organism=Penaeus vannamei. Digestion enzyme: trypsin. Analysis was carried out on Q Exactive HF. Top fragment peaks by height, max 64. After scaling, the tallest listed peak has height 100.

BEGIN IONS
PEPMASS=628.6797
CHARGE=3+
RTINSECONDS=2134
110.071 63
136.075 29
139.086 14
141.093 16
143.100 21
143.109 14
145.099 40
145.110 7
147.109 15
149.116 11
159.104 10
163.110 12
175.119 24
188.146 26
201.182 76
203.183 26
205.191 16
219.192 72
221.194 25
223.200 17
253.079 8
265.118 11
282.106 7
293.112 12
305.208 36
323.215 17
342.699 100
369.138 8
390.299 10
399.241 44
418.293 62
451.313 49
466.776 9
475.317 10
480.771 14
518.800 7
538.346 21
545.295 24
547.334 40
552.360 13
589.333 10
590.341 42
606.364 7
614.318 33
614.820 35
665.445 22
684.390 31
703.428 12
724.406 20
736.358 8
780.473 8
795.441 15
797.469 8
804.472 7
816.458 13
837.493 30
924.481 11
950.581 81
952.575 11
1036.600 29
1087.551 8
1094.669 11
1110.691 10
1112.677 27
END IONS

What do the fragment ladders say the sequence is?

In neutral form, the 3+ precursor at m/z 628.6797 has a mass of 1883.017 Da.

y ladder, starting at 19.018 for water plus a proton, read from the C-terminus:
y1 451.313: +432.295 = K(+304.21)
y2 538.346: +87.033 = S
y(n) 724.406: +186.060 = perhaps W, or A + D, or E + G (order unknown)
y(n) 795.441: +71.035 = A
y(n) 924.481: +129.040 = E
y(n) 1087.551: +163.070 = Y
MH+ - last y ion: 796.47 = an unresolved gap

b ions, from the N-terminus, starting at a proton (1.007):
b1 418.293: +417.286 = L/I with the terminal +304.21
b2 547.334: +129.041 = E
b3 684.390: +137.056 = H
b4 797.469: +113.079 = L/I

Reading, N- to C-terminus: (itraq8)-LEHLYEA<186.060>SK(itraq8) (unresolved stretches are given as masses). Leu and Ile weigh the same, so both are written L.

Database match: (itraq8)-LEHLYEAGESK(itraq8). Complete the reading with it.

GE weighs 186.064, for the gap of 186.060.
The whole peptide comes to 1883.025 Da, against 1883.017 measured.

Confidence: 0.99
What each peak is: [(110.071, "immonium H"), (136.075, "immonium Y"), (305.208, "whole tag"), (342.699, "b3++"), (390.299, "a1"), (399.241, "b4++"), (418.293, "b1"), (451.313, "y1"), (480.771, "b5++"), (538.346, "y2"), (545.295, "b6++"), (547.334, "b2"), (684.390, "b3"), (724.406, "y4"), (795.441, "y5"), (797.469, "b4"), (924.481, "y6"), (1087.551, "y7")]